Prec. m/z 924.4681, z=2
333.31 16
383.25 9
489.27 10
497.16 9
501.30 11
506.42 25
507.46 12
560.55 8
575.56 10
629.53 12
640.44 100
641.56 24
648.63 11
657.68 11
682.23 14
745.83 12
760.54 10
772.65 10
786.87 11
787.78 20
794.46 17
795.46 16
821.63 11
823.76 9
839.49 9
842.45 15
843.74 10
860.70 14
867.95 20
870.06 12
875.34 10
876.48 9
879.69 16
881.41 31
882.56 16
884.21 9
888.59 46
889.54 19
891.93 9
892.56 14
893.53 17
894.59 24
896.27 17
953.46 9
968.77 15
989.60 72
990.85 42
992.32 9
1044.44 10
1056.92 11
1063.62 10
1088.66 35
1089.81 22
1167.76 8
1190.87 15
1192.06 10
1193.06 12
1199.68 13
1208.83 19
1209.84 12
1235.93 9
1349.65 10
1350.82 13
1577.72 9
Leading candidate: IEQQGGFVTTFPGDVPR
Conf.: confident
Runners-up: n/a
Mods: none
Molecular formula: C83H126N22O26
Monoisotopic mass: 1846.9214 Da
Precursor error: +0.2 ppm
Cleavages seen: 5 of 16
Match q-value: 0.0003
Measured neutral mass: 1846.922 Da
Peak annotations: y6 640.44 | y6 isotope 641.56 | b7 760.54 | b8-NH3 842.45 | y8 888.59 | y8 isotope 889.54 | y9 989.60 | y10 1088.66 | y10 isotope 1089.81 | b11 1208.83 | b11 isotope 1209.84 | y13 1349.65

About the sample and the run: The study's record names Triticum aestivum and [Pennisetum] glaucum subsp. monodii. Protease used: trypsin. MS/MS on LTQ Orbitrap Elite, fragmentation by CID. Low-resolution MS/MS; allow 0.5 m/z on fragment masses.